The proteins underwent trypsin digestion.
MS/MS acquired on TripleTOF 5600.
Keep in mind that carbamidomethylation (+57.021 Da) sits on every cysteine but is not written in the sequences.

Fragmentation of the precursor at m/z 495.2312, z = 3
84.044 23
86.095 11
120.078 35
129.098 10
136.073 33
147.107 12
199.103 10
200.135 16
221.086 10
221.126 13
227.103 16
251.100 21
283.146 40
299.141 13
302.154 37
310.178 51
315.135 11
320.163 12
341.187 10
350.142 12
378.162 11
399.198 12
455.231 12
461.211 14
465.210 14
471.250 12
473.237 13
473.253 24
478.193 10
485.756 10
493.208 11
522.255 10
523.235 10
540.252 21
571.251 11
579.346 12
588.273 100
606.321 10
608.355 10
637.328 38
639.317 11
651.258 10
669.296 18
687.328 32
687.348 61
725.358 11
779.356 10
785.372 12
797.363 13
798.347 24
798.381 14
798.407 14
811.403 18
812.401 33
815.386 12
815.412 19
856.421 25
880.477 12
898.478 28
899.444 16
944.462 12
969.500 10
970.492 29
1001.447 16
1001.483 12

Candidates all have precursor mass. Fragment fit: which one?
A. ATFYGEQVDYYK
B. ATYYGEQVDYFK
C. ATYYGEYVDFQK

A (ATFYGEQVDYYK).

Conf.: 0.99
Fragment matches: immonium E-18 (84.04) | immonium F (120.08) | b3-18 (302.15) | y2 (310.18) | b3 (320.16) | y6-18^2 (399.20) | y3-18 (455.23) | b4-18 (465.21) | y3 (473.24) | internal YGEQ (478.19) | b5 (540.25) | y4-17 (571.25) | y4 (588.27) | b6 (669.30) | y5 (687.33) | b7-18 (779.36) | b7 (797.36) | y6-17 (798.38) | y6 (815.39) | y8 (1001.45)